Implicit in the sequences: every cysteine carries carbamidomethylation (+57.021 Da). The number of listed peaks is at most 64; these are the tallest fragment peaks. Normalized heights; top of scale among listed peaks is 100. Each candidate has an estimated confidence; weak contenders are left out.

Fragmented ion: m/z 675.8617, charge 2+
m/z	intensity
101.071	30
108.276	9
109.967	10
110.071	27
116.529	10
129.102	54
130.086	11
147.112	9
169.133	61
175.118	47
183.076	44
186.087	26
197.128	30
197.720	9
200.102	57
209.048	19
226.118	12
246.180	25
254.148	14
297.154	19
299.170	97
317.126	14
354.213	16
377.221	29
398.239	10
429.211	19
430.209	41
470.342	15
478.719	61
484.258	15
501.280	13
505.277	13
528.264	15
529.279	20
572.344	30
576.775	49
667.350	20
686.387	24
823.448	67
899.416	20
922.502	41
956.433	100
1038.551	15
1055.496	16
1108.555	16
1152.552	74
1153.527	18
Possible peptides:
- KNADVHNGGIAVR, fairly high
Formula: C56H95N21O18
Error: -5.6 ppm
Share of listed intensity explained: 23%
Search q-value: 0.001
Protein match: DNA-directed RNA polymerase subunit beta' (rpoC, A0A0K2G9J9)
Species: Nitrospira moscoviensis
Order not shown by the fragments: K1-D4, G8-V12
Annotated peaks: y8 = 823.448, y1 = 175.118, y9 = 922.502, y6 = 572.344, immonium H = 110.071, y7 = 686.387, precursor-NH3^2 = 667.350, b3-NH3 = 297.154, b4 = 429.211, b5 = 528.264, b2-NH3 = 226.118

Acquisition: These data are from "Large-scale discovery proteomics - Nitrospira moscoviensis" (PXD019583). This sample is of Nitrospira moscoviensis origin. Sample details: run type: fraction series; strain: M-1; genome: NZ_CP011801.1; material: cells; medium: NOB mineral salts medium with nitrite; setting: membrane bioreactor, steady state; extract: soluble protein fraction, high pH reversed-phase fractionated; fraction: high pH fraction 3. enzyme=trypsin. The spectra were recorded on Q Exactive.